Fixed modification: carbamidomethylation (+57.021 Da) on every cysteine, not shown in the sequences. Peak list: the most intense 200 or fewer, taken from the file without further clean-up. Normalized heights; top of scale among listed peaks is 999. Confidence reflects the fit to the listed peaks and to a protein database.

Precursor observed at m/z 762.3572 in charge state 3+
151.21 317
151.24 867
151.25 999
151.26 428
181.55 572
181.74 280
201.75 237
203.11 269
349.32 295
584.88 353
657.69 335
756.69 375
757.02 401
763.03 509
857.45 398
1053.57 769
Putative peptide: HTSCSSAGNDSKPVQEAPSVAR, probability 0.60
Observed mass: 2284.050 Da
What each peak is: y10 = 1053.57, precursor-NH3^3+ M+1 = 757.02, y8 = 857.45, precursor-NH3^3+ = 756.69

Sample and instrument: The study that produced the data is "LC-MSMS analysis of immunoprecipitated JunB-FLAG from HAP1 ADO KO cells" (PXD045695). Organism(s): Homo sapiens. The sample: strain: HAP1; material: cells; genotype: ADO knockout, transfected with JUNB-FLAG plasmid; health: chronic myelogenous leukemia derived cell line; treatment: non-targeting control siRNA; dose: 25 nM siRNA; medium: IMDM; extract: JUNB-FLAG immunoprecipitation (Flag-Trap), Arg-C digest. Precursors were fragmented using HCD; instrument: Orbitrap Eclipse.